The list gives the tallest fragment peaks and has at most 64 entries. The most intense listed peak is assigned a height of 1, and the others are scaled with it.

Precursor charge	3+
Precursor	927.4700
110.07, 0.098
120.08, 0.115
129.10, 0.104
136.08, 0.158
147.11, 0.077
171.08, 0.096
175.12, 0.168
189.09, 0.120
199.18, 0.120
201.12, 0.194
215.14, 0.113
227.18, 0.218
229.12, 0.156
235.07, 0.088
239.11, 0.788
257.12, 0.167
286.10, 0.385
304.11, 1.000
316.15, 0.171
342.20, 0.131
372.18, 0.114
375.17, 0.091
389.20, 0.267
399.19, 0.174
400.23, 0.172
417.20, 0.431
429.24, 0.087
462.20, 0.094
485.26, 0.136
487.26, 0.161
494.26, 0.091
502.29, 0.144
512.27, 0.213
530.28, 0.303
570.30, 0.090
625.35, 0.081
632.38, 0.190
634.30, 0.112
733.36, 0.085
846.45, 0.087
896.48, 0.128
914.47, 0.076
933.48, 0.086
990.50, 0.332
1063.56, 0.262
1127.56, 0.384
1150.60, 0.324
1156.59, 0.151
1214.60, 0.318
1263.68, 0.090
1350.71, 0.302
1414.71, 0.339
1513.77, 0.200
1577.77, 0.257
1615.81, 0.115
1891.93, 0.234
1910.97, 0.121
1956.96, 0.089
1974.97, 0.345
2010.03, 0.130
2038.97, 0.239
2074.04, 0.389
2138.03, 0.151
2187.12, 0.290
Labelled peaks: Imm-H (110.07) | Imm-Y (136.08) | b2-H2O (171.08) | y1 (175.12) | b2 (189.09) | int(LL-CO) (199.18) | int(SL) (201.12) | int(LL) (227.18) | int(DL) (229.12) | int(M(+15.99)S) (235.07) | b3-H2O (286.10) | b3 (304.11) | int(SDL) (316.15) | int(DLL) (342.20) | a4 (389.20) | b4-H2O (399.19) | y3 (400.23) | b4 (417.20) | int(SDLL) (429.24) | int(M(+15.99)SNL) (462.20) | y4 (487.26) | a5 (502.29) | b5-H2O (512.27) | b5 (530.28) | y5-CH4SO (570.30) | b6-H2O (625.35) | y5 (634.30) | y6 (733.36) | y7 (846.45) | y8 (933.48) | y9 (990.50) | y10-CH4SO (1063.56) | y10 (1127.56) | y11-CH4SO (1150.60) | y11 (1214.60) | y12-CH4SO (1263.68) | y13-CH4SO (1350.71) | y13 (1414.71) | y14-CH4SO (1513.77) | y14 (1577.77) | y17 (1891.93) | y18-CH4SO (1974.97) | y18 (2038.97) | y19-CH4SO (2074.04) | y19 (2138.03) | y20-CH4SO (2187.12)
Shortlist: {"TSDLLLVM(+15.99)SNLYSLSHGSLVM(+15.99)SPQR": 0.99}
Modified residues: oxidation on M8 and oxidation on M21
Elemental formula: C119H198N32O40S2
Theoretical neutral mass: 2779.3885 Da
Explained intensity: 78%
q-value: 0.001
Order taken from the database: T1-S2, S9-L11, S13-L14, P23-Q24

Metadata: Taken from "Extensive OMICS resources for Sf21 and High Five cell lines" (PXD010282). Species listed for the study: Spodoptera frugiperda and Trichoplusia ni. Conditions of this sample: strain: Sf21; material: cells; extract: tryptic peptides, high pH reversed-phase prefractionated; method: MaxQuant Andromeda peak list, HCD FTMS. The protease here was trypsin. Fragments with a clear isotope pattern were recalculated as singly charged ions.